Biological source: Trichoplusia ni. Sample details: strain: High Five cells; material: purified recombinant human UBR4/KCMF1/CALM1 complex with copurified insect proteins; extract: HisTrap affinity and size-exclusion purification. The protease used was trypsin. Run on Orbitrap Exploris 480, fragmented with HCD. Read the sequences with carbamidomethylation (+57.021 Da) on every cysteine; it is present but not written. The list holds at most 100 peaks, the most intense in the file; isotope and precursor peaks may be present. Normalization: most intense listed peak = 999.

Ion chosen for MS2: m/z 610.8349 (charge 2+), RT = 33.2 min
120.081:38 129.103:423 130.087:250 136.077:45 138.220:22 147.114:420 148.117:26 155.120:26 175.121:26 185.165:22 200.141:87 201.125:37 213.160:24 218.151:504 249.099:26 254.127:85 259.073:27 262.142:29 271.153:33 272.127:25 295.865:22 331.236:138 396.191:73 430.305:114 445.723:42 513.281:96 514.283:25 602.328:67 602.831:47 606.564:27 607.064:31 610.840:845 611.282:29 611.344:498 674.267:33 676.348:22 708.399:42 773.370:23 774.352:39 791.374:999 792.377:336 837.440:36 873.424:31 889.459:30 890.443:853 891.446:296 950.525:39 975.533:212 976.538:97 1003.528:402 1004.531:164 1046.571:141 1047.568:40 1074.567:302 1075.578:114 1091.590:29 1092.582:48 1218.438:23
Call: NRIEYDVLAK
Reliability: very strong
Other contenders: none in contention
PTMs: none | Share of listed intensity explained: 94% | Backbone bonds with an ion: 8 of 9 | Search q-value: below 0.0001 | Protein match: THO complex subunit 7 homolog (LOC113505851, A0A7E5WUH8) | Organism: Trichoplusia ni | Stretches of unproven order: N1-R2
Assignments:
y1-H2O	129.103
y1-NH3	130.087
immonium Y	136.077
y1	147.114
y1 M+1	148.117
internal-VL-CO	185.165
y2-H2O	200.141
y2-NH3	201.125
internal-VL	213.160
y2	218.151
b2-NH3	254.127
b2	271.153
y3	331.236
b6^2	396.191
y4	430.305
b7^2	445.723
b4	513.281
b4 M+1	514.283
prec-NH3^2	602.328
prec-NH3^2 M+1	602.831
prec^2	610.840
prec^2 M+1	611.344
b5	676.348
y6	708.399
b6-H2O	773.370
b6-NH3	774.352
b6	791.374
b6 M+1	792.377
y7	837.440
b7-NH3	873.424
b7	890.443
b7 M+1	891.446
y8	950.525
a8	975.533
a8 M+1	976.538
b8	1003.528
b8 M+1	1004.531
a9	1046.571
a9 M+1	1047.568
b9	1074.567
b9 M+1	1075.578